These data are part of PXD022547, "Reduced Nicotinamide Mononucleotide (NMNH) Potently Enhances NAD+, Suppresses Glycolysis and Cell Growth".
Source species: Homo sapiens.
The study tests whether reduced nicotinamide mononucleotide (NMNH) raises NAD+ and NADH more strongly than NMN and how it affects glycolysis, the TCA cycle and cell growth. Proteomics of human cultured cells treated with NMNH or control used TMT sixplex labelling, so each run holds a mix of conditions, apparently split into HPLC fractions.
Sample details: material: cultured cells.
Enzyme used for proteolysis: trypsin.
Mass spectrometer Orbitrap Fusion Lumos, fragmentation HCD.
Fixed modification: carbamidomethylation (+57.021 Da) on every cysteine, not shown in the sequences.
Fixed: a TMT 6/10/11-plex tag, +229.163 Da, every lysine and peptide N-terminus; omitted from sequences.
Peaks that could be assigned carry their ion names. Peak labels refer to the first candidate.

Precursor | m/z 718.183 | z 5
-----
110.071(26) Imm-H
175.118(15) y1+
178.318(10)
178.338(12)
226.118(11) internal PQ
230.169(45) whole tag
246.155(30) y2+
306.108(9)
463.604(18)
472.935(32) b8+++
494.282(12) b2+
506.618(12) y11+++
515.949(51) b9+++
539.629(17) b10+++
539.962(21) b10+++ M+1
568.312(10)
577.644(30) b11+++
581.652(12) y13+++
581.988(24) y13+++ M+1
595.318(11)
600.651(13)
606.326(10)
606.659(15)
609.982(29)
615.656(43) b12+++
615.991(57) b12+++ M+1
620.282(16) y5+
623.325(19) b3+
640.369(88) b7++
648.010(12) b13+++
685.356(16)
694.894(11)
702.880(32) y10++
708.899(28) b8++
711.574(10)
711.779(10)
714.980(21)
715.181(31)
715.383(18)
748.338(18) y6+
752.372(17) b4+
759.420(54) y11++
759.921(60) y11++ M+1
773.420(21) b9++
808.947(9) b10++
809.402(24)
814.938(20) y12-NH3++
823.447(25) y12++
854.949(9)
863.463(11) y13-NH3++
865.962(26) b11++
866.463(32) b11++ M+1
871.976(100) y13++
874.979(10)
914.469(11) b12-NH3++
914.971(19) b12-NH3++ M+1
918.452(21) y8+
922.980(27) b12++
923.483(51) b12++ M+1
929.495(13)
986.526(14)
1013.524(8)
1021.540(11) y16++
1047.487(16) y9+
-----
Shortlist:
- TYEEGLKHEANNPQLKEGLQNMEAR (0.99)
Formula: C146[13C]12H255N40[15N]3O49S
Explained intensity: 78%
Bond coverage: 18 of 24
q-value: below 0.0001
Taxon: Homo sapiens
Neutral mass: 3585.879 Da